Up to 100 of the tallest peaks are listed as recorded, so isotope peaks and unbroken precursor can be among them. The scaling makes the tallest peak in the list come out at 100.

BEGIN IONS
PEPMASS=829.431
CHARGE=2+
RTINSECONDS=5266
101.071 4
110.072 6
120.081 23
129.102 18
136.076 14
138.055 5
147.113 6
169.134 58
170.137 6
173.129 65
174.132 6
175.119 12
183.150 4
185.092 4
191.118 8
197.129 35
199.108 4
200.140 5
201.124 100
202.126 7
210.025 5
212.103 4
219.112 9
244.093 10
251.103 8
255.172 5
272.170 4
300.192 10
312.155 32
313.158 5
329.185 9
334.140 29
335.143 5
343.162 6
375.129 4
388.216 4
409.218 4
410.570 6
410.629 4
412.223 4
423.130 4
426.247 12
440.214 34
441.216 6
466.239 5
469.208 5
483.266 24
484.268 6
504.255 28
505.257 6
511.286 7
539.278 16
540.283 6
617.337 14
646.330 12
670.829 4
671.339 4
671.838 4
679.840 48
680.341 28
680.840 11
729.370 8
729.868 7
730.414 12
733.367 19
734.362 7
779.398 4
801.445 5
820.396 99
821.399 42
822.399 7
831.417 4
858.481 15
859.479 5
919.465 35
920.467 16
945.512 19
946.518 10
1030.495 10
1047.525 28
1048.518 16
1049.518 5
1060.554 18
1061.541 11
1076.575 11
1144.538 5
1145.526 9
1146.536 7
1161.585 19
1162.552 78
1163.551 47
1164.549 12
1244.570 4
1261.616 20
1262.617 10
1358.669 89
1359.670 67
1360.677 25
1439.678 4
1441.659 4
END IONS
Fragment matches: 175.119 y1 | 272.170 y2 | 426.247 y4 | 483.266 y5 | 646.330 y6 | 733.367 y7 | 820.396 y8 | 919.465 y9 | 1047.525 y10 | 1162.552 y11 | 1261.616 y12 | 1358.669 y13 | 679.840 y13^2 | 729.370 y14^2 | 201.124 b2 | 300.192 b3 | 409.218 y4-17 | 466.239 y5-17 | 1030.495 y10-17 | 1144.538 y11-18 | 1145.526 y11-17 | 670.829 y13-18^2 | 173.129 a2 | 169.134 VP-28 internal | 197.129 VP internal | 212.103 GPG internal | 244.093 DQ internal | 251.103 SY internal | 312.155 PVD internal | 343.162 VDQ internal | 440.214 PVDQ internal | 101.071 Imm-Q | 136.076 Imm-Y | 170.137 VP-28 internal isotope | 174.132 a2 isotope | 202.126 b2 isotope | 313.158 PVD internal isotope | 441.216 PVDQ internal isotope | 484.268 y5 isotope | 680.341 y13^2 isotope | 680.840 y13^2 2nd isotope | 729.868 y14^2 isotope | 821.399 y8 isotope | 822.399 y8 2nd isotope | 920.467 y9 isotope | 1146.536 y11-17 isotope | 1163.551 y11 isotope | 1164.549 y11 2nd isotope | 1262.617 y12 isotope | 1359.670 y13 isotope | 1360.677 y13 2nd isotope
Top candidate: SIVPVDQVSSYGPGPR
Certainty: very high
Monoisotopic mass: 1656.8471 Da; Source protein: Uncharacterized protein (DPMN_078868, A0A9D3YPN1); Position in protein: 50-65; Residues whose order the peaks leave open: S1-I2, P13-G14

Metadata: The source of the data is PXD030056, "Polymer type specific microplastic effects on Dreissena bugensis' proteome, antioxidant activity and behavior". The origin of the sample is Dreissena rostriformis bugensis. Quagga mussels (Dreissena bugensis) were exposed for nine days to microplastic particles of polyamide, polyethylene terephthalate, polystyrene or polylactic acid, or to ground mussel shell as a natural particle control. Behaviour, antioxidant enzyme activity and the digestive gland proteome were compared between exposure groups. Sample details: material: digestive gland. Digestion: trypsin. Mass spectrometer: Q Exactive HF-X.